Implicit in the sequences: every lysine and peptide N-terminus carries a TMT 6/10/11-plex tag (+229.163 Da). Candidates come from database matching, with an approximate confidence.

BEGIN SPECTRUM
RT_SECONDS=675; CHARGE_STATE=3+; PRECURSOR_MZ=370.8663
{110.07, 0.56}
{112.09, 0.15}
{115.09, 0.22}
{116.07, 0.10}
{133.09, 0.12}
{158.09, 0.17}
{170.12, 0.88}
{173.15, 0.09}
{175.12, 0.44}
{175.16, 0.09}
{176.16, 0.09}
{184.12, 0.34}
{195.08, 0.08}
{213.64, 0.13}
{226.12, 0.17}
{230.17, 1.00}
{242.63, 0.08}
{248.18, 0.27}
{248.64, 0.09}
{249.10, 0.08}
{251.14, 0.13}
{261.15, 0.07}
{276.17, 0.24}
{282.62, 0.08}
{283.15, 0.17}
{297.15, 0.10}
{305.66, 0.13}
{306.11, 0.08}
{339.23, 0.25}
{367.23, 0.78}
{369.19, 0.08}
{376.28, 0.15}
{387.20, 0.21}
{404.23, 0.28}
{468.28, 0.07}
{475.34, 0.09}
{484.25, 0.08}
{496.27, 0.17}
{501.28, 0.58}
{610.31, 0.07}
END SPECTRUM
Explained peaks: y1+ +R 175.12; y2+ +T 276.17; y3+ +Q 404.23; y4+ +P 501.28; y4++ 251.14; b1+ +H 367.23; b1++ 184.12; b2+ +E 496.27; b2++ 248.64; b3+ +N 610.31; b3++ 305.66; y1-NH3+ 158.09; y3-NH3+ 387.20; y4-NH3+ 484.25; y4-NH3++ 242.63; b3-NH3++ 297.15; a1+ 339.23; a2+ 468.28; int PQ 226.12; immonium H 110.07; immonium R-NH3 112.09; intact tag 230.17
Peptide: HENPQTR - near certain
Mods: only the fixed ones; Formula: C43[13C]4H76N15[15N]O15; Theoretical neutral mass: 1109.5781 Da; Explained intensity: 68%; Bonds covered: 6 of 6; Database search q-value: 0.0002; Taxon: Homo sapiens; Measured neutral mass: 1109.577 Da

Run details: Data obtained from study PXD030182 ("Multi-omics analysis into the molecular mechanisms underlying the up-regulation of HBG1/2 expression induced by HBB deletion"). The analysed material came from Homo sapiens. Protease used: trypsin. The instrument in this experiment was LTQ Orbitrap; ions were fragmented by HCD.